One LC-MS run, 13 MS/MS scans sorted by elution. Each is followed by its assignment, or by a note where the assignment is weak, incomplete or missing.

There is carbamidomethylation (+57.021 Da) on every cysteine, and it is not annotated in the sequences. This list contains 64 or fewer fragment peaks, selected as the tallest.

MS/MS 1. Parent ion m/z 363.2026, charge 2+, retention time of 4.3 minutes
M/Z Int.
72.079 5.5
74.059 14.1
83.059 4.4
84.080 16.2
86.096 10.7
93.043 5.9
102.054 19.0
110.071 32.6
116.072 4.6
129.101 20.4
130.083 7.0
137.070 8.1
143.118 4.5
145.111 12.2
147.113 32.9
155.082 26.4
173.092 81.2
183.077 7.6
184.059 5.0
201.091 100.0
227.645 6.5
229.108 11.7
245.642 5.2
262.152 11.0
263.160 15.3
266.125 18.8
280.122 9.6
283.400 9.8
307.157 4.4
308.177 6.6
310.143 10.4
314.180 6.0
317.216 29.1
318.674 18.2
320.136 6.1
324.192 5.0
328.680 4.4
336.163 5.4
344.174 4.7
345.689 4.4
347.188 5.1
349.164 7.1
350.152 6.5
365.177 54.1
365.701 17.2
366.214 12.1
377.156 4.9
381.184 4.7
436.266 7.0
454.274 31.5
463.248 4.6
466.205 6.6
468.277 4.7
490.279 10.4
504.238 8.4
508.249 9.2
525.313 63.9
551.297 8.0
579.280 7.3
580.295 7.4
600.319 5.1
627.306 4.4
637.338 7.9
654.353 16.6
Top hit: AEAHGLK
How sure: very likely, 90%
Elemental formula: C31H52N10O10
Cleavages seen: 6 of 6
Fragment matches: 147.11 = y(1) | 317.22 = y(3) | 454.27 = y(4) | 227.65 = y(4)++ | 525.31 = y(5) | 263.16 = y(5)++ | 654.35 = y(6) | 201.09 = b(2) | 466.21 = b(5) | 579.28 = b(6) | 129.10 = y(1)-H2O | 436.27 = y(4)-H2O | 637.34 = y(6)-NH3 | 318.67 = y(6)-H2O++ | 183.08 = b(2)-H2O | 173.09 = a(2) | 551.30 = a(6) | 266.13 = internal-AHG | 84.08 = immonium K-NH3 | 86.10 = immonium L/I | 102.05 = immonium E | 110.07 = immonium H

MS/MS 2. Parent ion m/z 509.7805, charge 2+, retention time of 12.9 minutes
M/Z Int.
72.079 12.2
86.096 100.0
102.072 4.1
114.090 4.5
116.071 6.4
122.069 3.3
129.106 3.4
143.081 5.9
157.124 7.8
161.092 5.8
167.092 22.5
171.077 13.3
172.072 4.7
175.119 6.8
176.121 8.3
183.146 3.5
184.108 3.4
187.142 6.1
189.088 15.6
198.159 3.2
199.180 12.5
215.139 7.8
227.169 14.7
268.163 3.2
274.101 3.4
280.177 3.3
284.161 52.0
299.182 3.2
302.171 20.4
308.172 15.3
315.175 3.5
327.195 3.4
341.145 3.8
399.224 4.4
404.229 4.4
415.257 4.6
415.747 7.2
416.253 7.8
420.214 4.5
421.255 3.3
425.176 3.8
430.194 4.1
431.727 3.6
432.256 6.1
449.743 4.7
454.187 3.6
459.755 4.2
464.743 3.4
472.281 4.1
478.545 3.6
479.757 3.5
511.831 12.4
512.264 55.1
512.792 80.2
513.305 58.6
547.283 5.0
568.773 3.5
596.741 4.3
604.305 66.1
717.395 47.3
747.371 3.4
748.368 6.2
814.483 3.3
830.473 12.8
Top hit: STIIGDSVAR
How sure: near certain, 99%
Elemental formula: C42H75N13O16
Cleavages seen: 6 of 9
Organism: Pseudomonas taiwanensis
Fragment matches: 175.12 = y(1) | 432.26 = y(4) | 547.28 = y(5) | 604.31 = y(6) | 717.40 = y(7) | 830.47 = y(8) | 415.75 = y(8)++ | 189.09 = b(2) | 302.17 = b(3) | 415.26 = b(4) | 472.28 = b(5) | 171.08 = b(2)-H2O | 284.16 = b(3)-H2O | 161.09 = a(2) | 187.14 = internal-TI-CO | 215.14 = internal-TI | 399.22 = internal-IIGD | 72.08 = immonium V | 86.10 = immonium L/I

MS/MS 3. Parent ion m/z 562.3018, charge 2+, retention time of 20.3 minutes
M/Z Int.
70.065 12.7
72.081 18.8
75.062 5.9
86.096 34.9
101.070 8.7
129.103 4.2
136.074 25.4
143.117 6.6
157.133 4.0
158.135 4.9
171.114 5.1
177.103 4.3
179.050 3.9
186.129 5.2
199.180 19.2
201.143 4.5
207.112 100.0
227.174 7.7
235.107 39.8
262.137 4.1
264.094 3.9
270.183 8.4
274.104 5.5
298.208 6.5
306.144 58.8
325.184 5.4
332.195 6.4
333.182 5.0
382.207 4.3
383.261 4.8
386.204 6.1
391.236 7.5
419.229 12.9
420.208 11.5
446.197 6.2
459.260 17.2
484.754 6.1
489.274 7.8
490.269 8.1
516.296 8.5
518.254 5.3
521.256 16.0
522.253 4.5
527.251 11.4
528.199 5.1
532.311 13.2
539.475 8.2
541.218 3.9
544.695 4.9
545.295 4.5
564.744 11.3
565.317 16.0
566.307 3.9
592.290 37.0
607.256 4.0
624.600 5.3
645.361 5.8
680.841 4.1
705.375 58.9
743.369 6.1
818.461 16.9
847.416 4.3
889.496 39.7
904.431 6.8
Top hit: AYALLATSADK
How sure: near certain, 99%
Elemental formula: C50H82N12O17
Cleavages seen: 7 of 10
Organism: Pseudomonas taiwanensis
Fragment matches: 262.14 = y(2) | 420.21 = y(4) | 521.26 = y(5) | 592.29 = y(6) | 705.38 = y(7) | 818.46 = y(8) | 889.50 = y(9) | 235.11 = b(2) | 306.14 = b(3) | 419.23 = b(4) | 532.31 = b(5) | 129.10 = y(1)-H2O | 207.11 = a(2) | 391.24 = a(4) | 199.18 = internal-LL-CO | 227.17 = internal-LL | 274.10 = internal-SAD | 86.10 = immonium L/I | 136.07 = immonium Y

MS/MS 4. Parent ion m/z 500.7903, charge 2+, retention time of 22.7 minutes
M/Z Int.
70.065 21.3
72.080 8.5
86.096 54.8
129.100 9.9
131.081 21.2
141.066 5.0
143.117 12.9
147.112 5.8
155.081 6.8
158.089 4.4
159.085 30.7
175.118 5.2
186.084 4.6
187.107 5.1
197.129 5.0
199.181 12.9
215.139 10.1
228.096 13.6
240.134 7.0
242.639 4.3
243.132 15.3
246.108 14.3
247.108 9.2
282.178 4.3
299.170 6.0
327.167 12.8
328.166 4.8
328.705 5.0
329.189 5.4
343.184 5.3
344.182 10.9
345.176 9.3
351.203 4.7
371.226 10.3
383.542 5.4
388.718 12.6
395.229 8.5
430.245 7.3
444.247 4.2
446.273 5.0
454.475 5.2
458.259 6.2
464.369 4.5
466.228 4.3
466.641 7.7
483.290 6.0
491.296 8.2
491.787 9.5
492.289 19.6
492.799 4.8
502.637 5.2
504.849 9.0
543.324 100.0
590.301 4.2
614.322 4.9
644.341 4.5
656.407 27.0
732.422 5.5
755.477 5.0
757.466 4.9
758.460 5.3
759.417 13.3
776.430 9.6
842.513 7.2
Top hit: SASVLPGITR
How sure: near certain, 99%
Elemental formula: C43H77N13O14
Cleavages seen: 6 of 9
Fragment matches: 175.12 = y(1) | 446.27 = y(4) | 543.32 = y(5) | 656.41 = y(6) | 328.71 = y(6)++ | 755.48 = y(7) | 842.51 = y(8) | 246.11 = b(3) | 345.18 = b(4) | 458.26 = b(5) | 141.07 = b(2)-H2O | 228.10 = b(3)-H2O | 327.17 = b(4)-H2O | 131.08 = a(2) | 491.79 = prec-H2O++ | 155.08 = internal-PG | 187.11 = internal-SV | 197.13 = internal-IT-H2O | 215.14 = internal-IT | 371.23 = internal-ASVL | 70.07 = immonium P | 72.08 = immonium V | 86.10 = immonium L/I

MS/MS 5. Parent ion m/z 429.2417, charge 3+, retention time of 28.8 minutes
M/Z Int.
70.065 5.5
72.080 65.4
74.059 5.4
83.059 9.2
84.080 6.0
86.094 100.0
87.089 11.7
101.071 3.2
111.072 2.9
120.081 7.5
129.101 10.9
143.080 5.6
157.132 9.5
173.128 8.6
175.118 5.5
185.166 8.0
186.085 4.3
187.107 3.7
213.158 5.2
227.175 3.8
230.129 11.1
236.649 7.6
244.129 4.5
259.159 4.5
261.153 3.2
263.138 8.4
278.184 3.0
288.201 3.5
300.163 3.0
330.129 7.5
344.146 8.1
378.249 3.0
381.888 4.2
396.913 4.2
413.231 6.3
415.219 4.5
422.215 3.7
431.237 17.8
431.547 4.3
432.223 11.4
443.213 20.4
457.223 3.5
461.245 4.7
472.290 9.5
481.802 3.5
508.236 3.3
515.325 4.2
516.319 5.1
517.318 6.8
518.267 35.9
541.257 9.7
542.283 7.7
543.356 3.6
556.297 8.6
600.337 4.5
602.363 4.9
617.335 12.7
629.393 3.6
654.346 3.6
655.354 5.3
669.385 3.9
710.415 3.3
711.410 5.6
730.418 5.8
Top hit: IDDVILVGGQTR
How sure: near certain, 99%
Elemental formula: C55H96N16O19
Cleavages seen: 7 of 11
Organism: Pseudomonas taiwanensis
Fragment matches: 175.12 = y(1) | 461.25 = y(4) | 518.27 = y(5) | 617.34 = y(6) | 730.42 = y(7) | 344.15 = b(3) | 443.21 = b(4) | 556.30 = b(5) | 669.39 = b(6) | 300.16 = y(6)-H2O++ | 415.22 = a(4) | 185.17 = internal-VI-CO | 186.09 = internal-GQ | 213.16 = internal-VI | 227.18 = internal-IL | 330.13 = internal-DDV | 72.08 = immonium V | 74.06 = immonium T | 101.07 = immonium Q

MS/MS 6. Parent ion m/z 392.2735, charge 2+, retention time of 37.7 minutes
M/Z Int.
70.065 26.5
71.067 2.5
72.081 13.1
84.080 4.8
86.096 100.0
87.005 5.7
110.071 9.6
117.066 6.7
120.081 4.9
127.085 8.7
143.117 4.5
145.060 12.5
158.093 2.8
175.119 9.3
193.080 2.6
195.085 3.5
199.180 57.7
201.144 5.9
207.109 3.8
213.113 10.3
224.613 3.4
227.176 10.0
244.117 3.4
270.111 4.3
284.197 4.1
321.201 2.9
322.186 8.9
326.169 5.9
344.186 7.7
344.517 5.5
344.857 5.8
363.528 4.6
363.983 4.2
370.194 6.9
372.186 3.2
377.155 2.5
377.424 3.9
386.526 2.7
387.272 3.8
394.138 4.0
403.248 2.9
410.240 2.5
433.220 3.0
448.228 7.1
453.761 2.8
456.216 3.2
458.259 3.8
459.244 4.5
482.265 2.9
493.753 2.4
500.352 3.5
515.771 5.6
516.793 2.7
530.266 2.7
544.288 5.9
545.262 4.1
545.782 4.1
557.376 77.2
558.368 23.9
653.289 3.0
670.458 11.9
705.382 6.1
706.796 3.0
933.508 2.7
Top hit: ILGLIVR
How sure: near certain, 99%
Elemental formula: C37H70N10O8
Cleavages seen: 5 of 6
Organism: Pseudomonas taiwanensis
Fragment matches: 175.12 = y(1) | 387.27 = y(3) | 500.35 = y(4) | 557.38 = y(5) | 670.46 = y(6) | 227.18 = b(2) | 284.20 = b(3) | 158.09 = y(1)-NH3 | 199.18 = a(2) | 72.08 = immonium V | 86.10 = immonium L/I

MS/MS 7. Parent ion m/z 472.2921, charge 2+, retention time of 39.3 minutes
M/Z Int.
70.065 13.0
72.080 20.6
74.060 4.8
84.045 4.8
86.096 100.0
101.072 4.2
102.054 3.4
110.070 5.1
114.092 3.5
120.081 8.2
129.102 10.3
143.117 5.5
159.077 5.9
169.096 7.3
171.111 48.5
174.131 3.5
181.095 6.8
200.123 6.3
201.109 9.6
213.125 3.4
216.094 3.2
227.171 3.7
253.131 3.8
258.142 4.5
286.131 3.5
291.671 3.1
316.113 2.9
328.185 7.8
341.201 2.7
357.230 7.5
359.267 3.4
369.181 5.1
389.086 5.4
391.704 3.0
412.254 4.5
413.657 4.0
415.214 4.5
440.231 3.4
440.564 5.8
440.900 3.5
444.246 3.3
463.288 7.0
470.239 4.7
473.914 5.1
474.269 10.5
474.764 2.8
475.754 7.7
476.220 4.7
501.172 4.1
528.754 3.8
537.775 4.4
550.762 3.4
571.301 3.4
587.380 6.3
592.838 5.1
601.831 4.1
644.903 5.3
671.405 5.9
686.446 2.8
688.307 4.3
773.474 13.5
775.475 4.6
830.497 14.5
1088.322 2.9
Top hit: IGSVLDVIK
How sure: near certain, 99%
Elemental formula: C43H78N10O13
Cleavages seen: 5 of 8
Fragment matches: 359.27 = y(3) | 587.38 = y(5) | 686.45 = y(6) | 773.47 = y(7) | 830.50 = y(8) | 171.11 = b(2) | 258.14 = b(3) | 129.10 = y(1)-H2O | 143.12 = a(2) | 463.29 = prec-H2O++ | 328.19 = internal-VLD | 72.08 = immonium V | 86.10 = immonium L/I

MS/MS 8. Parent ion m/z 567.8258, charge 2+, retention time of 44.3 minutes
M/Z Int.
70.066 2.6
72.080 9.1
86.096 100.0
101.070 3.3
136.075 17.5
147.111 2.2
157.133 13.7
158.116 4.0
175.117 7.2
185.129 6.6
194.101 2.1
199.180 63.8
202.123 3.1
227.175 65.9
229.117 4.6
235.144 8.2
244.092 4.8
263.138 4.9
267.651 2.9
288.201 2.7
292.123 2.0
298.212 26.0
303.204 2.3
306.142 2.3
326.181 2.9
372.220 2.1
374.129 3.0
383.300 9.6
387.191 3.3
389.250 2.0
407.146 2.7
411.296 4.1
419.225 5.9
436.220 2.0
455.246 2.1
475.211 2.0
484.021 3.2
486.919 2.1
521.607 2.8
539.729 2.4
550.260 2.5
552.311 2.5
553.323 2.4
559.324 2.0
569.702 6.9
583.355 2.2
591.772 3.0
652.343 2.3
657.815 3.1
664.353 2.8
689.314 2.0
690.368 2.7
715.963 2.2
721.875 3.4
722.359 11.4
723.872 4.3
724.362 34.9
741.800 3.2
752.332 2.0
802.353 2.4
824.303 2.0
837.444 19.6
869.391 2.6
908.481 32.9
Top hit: LLAIGDYTLR
How sure: near certain, 99%
Elemental formula: C52H87N13O15
Cleavages seen: 7 of 9
Organism: Pseudomonas taiwanensis
Fragment matches: 175.12 = y(1) | 288.20 = y(2) | 389.25 = y(3) | 552.31 = y(4) | 724.36 = y(6) | 837.44 = y(7) | 419.23 = y(7)++ | 908.48 = y(8) | 227.18 = b(2) | 298.21 = b(3) | 411.30 = b(4) | 372.22 = y(3)-NH3 | 199.18 = a(2) | 383.30 = a(4) | 157.13 = internal-LA-CO | 185.13 = internal-LA | 86.10 = immonium L/I | 136.08 = immonium Y

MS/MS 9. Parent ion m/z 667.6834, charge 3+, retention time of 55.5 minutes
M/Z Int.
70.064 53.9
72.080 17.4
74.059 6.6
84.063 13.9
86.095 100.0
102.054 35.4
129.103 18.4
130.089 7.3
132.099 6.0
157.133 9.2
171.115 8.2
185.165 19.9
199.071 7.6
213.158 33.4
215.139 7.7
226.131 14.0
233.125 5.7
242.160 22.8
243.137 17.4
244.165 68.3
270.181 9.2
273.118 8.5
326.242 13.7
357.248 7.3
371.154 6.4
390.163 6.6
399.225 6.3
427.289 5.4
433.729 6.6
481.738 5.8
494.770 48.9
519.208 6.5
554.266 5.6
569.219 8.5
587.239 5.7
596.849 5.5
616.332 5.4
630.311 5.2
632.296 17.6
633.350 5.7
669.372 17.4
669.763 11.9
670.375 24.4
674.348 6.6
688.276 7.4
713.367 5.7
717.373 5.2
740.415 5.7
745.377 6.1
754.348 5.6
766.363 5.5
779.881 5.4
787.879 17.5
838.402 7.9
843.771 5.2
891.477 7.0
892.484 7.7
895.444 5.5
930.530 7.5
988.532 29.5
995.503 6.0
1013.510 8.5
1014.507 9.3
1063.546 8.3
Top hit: LVITPTDGSEPYEELIPK
How sure: near certain, 99%
Elemental formula: C91H145N19O31
Cleavages seen: 9 of 17
Organism: Pseudomonas taiwanensis
Fragment matches: 74.06 = y(1)++ | 244.17 = y(2) | 357.25 = y(3) | 891.48 = y(7) | 988.53 = y(8) | 494.77 = y(8)++ | 787.88 = y(14)++ | 838.40 = y(15)++ | 213.16 = b(2) | 326.24 = b(3) | 427.29 = b(4) | 740.42 = b(7) | 1013.51 = b(10) | 129.10 = y(1)-H2O | 995.50 = b(10)-H2O | 185.17 = a(2) | 215.14 = internal-IT | 371.15 = internal-PTDG | 390.16 = internal-EPY | 519.21 = internal-EPYE | 745.38 = internal-PYEELI | 70.06 = immonium P | 72.08 = immonium V | 86.10 = immonium L/I | 102.05 = immonium E | 892.48 = y(7) iso1 | 1014.51 = b(10) iso1

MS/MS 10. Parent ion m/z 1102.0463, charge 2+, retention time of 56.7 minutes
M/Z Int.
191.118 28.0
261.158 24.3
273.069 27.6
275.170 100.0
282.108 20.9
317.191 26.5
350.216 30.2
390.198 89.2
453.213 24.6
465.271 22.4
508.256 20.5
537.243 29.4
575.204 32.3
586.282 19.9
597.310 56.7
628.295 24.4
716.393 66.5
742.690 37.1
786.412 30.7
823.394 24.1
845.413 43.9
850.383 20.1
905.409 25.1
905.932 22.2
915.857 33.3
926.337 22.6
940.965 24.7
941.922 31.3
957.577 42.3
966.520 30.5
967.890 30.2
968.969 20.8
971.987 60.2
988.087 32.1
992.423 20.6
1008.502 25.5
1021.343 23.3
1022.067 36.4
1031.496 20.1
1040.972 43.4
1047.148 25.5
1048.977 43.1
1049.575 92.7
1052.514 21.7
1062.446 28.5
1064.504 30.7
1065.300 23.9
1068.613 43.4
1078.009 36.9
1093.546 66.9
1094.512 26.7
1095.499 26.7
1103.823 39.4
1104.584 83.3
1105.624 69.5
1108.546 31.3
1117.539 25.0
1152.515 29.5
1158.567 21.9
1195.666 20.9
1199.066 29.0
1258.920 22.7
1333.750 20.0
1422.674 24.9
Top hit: LFENEAAFSHVIELNVDGAK
How sure: toss-up, 60%
Close rivals: something else (toss-up, 40%)
Fragment matches: 275.17 = y(3) | 716.39 = y(7) | 971.99 = y(18)++ | 261.16 = b(2) | 390.20 = b(3) | 586.28 = y(6)-NH3 | 905.41 = b(8)-NH3 | 992.42 = b(9)-NH3 | 1093.55 = prec-NH3++ | 350.22 = internal-HVI

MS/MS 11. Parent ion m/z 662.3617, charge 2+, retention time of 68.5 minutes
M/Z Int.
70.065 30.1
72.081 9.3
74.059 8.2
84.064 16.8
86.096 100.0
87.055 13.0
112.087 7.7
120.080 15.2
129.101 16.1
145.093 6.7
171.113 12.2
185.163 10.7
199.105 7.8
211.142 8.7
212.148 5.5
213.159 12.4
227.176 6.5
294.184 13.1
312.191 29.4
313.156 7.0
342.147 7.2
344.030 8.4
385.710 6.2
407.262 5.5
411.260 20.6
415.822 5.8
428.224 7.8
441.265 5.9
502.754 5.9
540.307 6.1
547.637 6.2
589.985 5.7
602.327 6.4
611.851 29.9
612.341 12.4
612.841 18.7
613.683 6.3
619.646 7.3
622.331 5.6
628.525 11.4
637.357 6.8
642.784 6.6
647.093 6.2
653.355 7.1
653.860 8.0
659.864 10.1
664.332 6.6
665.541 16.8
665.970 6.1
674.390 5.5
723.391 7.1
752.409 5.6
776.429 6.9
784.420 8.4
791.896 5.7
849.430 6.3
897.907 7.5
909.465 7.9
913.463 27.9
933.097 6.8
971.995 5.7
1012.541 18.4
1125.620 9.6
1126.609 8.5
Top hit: TPIVEFTELFK
How sure: near certain, 99%
Elemental formula: C64H98N12O18
Cleavages seen: 8 of 10
Organism: Pseudomonas taiwanensis
Fragment matches: 294.18 = y(2) | 407.26 = y(3) | 637.36 = y(5) | 784.42 = y(6) | 913.46 = y(7) | 1012.54 = y(8) | 1125.62 = y(9) | 611.85 = y(10)++ | 199.11 = b(2) | 312.19 = b(3) | 411.26 = b(4) | 540.31 = b(5) | 129.10 = y(1)-H2O | 74.06 = a(1) | 171.11 = a(2) | 653.36 = prec-H2O++ | 653.86 = prec-NH3++ | 185.16 = internal-IV-CO | 213.16 = internal-IV | 70.07 = immonium P | 72.08 = immonium V | 86.10 = immonium L/I | 120.08 = immonium F

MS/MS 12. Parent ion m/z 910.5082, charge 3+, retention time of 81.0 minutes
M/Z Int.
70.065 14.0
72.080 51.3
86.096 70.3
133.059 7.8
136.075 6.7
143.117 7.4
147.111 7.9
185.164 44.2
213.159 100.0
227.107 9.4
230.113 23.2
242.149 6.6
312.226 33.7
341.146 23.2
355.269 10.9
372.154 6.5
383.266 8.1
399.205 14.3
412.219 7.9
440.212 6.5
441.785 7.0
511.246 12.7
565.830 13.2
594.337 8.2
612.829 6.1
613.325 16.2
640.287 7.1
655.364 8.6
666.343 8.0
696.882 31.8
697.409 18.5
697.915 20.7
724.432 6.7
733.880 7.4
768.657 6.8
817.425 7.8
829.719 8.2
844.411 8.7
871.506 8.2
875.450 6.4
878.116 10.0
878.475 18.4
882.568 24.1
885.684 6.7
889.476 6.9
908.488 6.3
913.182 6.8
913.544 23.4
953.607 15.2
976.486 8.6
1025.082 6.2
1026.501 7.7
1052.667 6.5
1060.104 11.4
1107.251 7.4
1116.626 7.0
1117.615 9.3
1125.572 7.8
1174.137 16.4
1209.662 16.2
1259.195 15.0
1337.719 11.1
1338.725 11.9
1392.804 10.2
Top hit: VLVADNAAYAHVLPENVAPLIVELAK
How sure: very likely, 90%
Elemental formula: C126H205N31O36
Cleavages seen: 12 of 25
Fragment matches: 147.11 = y(1) | 882.57 = y(8) | 441.79 = y(8)++ | 953.61 = y(9) | 1052.67 = y(10) | 1392.80 = y(13) | 871.51 = y(16)++ | 1116.63 = y(21)++ | 1174.14 = y(22)++ | 1209.66 = y(23)++ | 1259.20 = y(24)++ | 213.16 = b(2) | 312.23 = b(3) | 383.27 = b(4) | 1125.57 = b(11) | 612.83 = b(12)++ | 1337.72 = b(13) | 666.34 = b(7)-NH3 | 185.16 = a(2) | 355.27 = a(4) | 341.15 = internal-PEN | 372.15 = internal-ADNA | 440.21 = internal-PENV | 70.07 = immonium P | 72.08 = immonium V | 86.10 = immonium L/I | 136.08 = immonium Y | 1338.73 = b(13) iso1

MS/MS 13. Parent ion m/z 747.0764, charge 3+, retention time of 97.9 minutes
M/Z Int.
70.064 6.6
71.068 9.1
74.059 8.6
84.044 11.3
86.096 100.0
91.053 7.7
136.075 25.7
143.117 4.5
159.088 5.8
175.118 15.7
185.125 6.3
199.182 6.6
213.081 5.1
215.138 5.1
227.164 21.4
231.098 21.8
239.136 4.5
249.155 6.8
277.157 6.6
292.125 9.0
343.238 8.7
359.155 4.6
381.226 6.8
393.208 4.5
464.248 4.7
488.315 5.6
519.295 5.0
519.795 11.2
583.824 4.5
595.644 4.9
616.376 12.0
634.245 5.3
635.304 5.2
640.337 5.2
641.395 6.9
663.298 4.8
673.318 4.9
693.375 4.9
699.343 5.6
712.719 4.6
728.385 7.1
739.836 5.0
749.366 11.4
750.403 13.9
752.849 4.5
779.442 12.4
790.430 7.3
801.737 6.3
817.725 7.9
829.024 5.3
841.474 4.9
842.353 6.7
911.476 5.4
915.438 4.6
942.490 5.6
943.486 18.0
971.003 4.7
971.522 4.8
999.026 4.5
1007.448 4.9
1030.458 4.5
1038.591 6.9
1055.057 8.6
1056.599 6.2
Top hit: ILASDLDLLTEIYYQTLVR
How sure: very likely, 90%
Elemental formula: C103H167N23O32
Cleavages seen: 8 of 18
Organism: Pseudomonas taiwanensis
Fragment matches: 175.12 = y(1) | 488.32 = y(4) | 616.38 = y(5) | 779.44 = y(6) | 942.49 = y(7) | 971.52 = y(16)++ | 728.39 = b(7) | 841.47 = b(8) | 381.23 = y(6)-H2O++ | 519.30 = y(8)-H2O++ | 583.82 = y(9)-H2O++ | 1055.06 = y(18)-NH3++ | 199.18 = a(2) | 74.06 = immonium T | 84.04 = immonium E-H2O | 86.10 = immonium L/I | 136.08 = immonium Y

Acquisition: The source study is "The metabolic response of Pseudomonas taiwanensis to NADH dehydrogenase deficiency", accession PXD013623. organism=Pseudomonas taiwanensis. Conditions of this sample: strain: VLB120; material: cells. Cleaved with trypsin. The mass spectrometer used for acquisition was 6550 iFunnel Q-TOF LC/MS.